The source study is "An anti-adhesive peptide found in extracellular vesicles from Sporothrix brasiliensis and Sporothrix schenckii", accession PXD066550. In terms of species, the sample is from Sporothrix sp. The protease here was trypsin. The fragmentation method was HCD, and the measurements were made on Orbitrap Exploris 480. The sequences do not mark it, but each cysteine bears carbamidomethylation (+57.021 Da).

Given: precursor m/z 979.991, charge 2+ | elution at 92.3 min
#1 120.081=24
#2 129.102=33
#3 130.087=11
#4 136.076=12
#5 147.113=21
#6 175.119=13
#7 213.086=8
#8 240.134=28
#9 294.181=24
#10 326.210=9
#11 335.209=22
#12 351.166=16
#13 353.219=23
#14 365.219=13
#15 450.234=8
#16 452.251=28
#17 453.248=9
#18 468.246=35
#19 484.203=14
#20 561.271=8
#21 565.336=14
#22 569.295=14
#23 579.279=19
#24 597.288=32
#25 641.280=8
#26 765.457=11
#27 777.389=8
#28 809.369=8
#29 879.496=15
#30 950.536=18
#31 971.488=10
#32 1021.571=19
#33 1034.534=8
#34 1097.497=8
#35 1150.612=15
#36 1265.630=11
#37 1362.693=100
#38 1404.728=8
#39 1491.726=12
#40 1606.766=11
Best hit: [Gln->pyro-Glu]-QKLDEPDEAANTLVSAFK
Chance of being right: 0.98
Modifications: cyclisation to pyroglutamate on the N-terminus
Molecular formula: C86H135N21O31
Calculated mass: 1957.9633 Da
Matched intensity: 81%
Bonds covered: 14 of 17
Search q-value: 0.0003
Neutral mass: 1957.967 Da
Fragment ions:
#1 120.081=24 [Imm-F]
#2 129.102=33 [y1-18]
#3 130.087=11 [y1-17]
#4 136.076=12 [?]
#5 147.113=21 [y1]
#6 175.119=13 [?]
#7 213.086=8 [int(PD)]
#8 240.134=28 [b2]
#9 294.181=24 [y2]
#10 326.210=9 [?]
#11 335.209=22 [b3-18]
#12 351.166=16 [?]
#13 353.219=23 [b3]
#14 365.219=13 [y3]
#15 450.234=8 [b4-18]
#16 452.251=28 [y4]
#17 453.248=9 [?]
#18 468.246=35 [b4]
#19 484.203=14 [int(PDEAA)]
#20 561.271=8 [?]
#21 565.336=14 [?]
#22 569.295=14 [a5]
#23 579.279=19 [b5-18]
#24 597.288=32 [b5]
#25 641.280=8 [?]
#26 765.457=11 [y7]
#27 777.389=8 [?]
#28 809.369=8 [b7]
#29 879.496=15 [y8]
#30 950.536=18 [y9]
#31 971.488=10 [?]
#32 1021.571=19 [y10]
#33 1034.534=8 [?]
#34 1097.497=8 [?]
#35 1150.612=15 [y11]
#36 1265.630=11 [y12]
#37 1362.693=100 [y13]
#38 1404.728=8 [?]
#39 1491.726=12 [y14]
#40 1606.766=11 [y15]